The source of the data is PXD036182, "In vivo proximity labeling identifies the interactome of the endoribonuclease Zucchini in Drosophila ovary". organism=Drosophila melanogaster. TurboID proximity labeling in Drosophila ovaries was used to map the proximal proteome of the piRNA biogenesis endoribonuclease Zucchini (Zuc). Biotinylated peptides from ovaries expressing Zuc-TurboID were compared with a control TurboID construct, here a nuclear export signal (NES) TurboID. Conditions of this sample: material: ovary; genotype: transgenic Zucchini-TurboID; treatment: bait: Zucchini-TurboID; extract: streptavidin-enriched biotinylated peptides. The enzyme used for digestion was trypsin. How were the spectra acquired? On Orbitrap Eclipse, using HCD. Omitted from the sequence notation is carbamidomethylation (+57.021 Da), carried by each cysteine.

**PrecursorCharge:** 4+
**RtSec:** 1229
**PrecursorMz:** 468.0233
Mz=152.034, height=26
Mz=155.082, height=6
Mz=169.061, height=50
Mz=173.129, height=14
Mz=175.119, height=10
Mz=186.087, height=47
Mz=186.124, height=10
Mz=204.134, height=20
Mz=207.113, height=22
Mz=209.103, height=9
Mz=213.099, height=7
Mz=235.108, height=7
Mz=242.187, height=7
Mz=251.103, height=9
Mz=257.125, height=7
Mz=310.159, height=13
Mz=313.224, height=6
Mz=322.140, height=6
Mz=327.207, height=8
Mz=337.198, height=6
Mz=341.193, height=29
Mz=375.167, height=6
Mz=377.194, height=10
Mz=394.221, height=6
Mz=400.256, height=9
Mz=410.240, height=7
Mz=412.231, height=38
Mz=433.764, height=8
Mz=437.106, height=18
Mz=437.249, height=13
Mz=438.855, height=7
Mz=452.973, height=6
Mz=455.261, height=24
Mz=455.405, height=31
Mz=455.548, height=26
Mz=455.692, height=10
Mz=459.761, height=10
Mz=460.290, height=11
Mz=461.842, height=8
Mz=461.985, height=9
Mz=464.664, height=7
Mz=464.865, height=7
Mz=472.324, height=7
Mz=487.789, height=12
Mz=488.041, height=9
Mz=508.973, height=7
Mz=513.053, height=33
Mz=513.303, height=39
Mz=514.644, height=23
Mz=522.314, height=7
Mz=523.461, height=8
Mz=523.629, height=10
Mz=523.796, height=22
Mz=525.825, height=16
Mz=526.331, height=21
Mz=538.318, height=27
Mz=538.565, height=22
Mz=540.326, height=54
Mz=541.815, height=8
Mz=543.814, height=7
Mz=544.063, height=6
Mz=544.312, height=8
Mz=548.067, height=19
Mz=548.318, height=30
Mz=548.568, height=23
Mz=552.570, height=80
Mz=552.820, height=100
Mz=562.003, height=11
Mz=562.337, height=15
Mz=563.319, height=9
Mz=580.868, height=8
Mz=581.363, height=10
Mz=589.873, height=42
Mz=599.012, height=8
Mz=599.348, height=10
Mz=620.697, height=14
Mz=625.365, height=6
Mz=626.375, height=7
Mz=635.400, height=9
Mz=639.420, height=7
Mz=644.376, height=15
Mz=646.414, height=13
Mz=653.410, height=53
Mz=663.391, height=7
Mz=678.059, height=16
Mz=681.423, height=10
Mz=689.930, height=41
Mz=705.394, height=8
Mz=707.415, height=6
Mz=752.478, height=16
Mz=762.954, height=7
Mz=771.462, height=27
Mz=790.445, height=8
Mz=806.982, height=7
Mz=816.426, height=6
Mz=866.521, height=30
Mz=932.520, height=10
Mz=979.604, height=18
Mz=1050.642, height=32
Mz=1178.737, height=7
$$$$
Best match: GQAAYSIKAINVLKAHGK 0.99
Modifications: none | Bonds covered: 15 of 17 | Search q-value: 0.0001 | Measured neutral mass: 1868.064 Da | Order not shown by the fragments: G1-Q2, G17-K18
Fragment assignments: 540.326 = y5 | 653.410 = y6 | 169.061 = b2-NH3 | 186.087 = b2 | 589.873 = y11^2 | 689.930 = y13^2 | 412.231 = y4 | 1050.642 = y10 | 866.521 = y8 | 341.193 = y3 | 771.462 = y14^2 | 538.318 = y15^3 | 514.644 = y14^3 | 526.331 = y10^2 13C | 204.134 = y2 | 979.604 = y9 | 525.825 = y10^2 | 752.478 = y7 | 562.337 = y16^3 13C | 646.414 = y12^2 | 562.003 = y16^3 | 460.290 = y13^3 | 186.124 = y2-H2O | 681.423 = y13-NH3^2 | 581.363 = y11-NH3^2 | 400.256 = SIKA internal | 327.207 = y6^2 | 433.764 = y8^2 | 257.125 = b3 | 762.954 = y14-NH3^2 | 1178.737 = y11 | 806.982 = y15^2 | 337.198 = KAH internal | 322.140 = AYS internal | 313.224 = IKA internal | 394.221 = y4-H2O